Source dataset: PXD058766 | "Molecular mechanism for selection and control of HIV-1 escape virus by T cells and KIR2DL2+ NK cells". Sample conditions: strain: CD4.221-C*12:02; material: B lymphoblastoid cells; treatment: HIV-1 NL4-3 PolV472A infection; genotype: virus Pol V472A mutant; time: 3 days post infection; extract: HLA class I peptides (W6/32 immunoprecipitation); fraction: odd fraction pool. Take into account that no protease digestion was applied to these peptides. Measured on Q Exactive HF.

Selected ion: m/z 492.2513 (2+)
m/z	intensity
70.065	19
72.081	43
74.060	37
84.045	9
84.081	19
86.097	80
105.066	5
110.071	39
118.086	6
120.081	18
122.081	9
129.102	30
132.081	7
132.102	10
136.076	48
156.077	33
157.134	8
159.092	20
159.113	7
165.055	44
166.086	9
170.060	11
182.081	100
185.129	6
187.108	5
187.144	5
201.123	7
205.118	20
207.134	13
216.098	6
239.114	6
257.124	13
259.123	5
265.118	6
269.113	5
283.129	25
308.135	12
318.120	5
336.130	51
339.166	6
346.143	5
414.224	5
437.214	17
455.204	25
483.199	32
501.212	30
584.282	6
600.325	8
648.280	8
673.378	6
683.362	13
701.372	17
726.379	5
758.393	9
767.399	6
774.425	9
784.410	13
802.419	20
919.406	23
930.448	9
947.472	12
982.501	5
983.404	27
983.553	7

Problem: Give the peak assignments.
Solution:
ion	m/z
y1	182.081
y2	283.129
y6	726.379
b3	414.224
b5	600.325
b6	701.372
b7	802.419
y2-H2O	265.118
b6-H2O	683.362
b7-H2O	784.410
a6	673.378
a7	774.425
imm(V)	72.081
imm(T)	74.060
imm(Y)	136.076
imm(W)	159.092

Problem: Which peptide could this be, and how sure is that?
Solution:
- WARVSTTY [0.99]

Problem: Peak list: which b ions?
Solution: b3, b5, b6 and b7.

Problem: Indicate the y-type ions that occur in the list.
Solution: y1, y2 and y6.

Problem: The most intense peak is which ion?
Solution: The peak at m/z 182.081 belongs to y1, i.e. the last residue (Y), charge 1+.